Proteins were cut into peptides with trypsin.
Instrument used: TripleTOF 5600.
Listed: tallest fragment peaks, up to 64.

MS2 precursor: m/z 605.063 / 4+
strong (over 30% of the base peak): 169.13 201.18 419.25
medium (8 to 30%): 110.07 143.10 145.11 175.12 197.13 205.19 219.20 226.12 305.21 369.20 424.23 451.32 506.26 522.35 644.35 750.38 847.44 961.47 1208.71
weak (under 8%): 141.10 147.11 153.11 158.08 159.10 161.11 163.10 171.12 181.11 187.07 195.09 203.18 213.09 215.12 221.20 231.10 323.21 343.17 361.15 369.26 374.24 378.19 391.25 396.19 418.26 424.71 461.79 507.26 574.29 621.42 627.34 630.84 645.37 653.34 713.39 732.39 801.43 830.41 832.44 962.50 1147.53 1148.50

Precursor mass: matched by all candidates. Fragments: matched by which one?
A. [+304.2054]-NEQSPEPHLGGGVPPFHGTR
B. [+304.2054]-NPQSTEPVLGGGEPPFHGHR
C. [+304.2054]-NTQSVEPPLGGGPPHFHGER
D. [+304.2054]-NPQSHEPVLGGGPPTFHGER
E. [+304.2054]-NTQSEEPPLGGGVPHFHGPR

B, sequence [+304.2054]-NPQSTEPVLGGGEPPFHGHR. Matched b and y ions: 2 for A, 11 for B, 3 for C, 2 for D and 5 for E.

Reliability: 99%
Ion assignments:
* 110.07 = imm(H)
* 175.12 = y1
* 305.21 = whole tag
* 369.20 = y3
* 391.25 = a1
* 419.25 = b1
* 424.23 = y7 2+
* 506.26 = y4
* 627.34 = b3-NH3
* 653.34 = y5
* 713.39 = b4-H2O
* 750.38 = y6
* 830.41 = y7-NH3
* 832.44 = b5
* 847.44 = y7
* 961.47 = b6
* 1147.53 = y11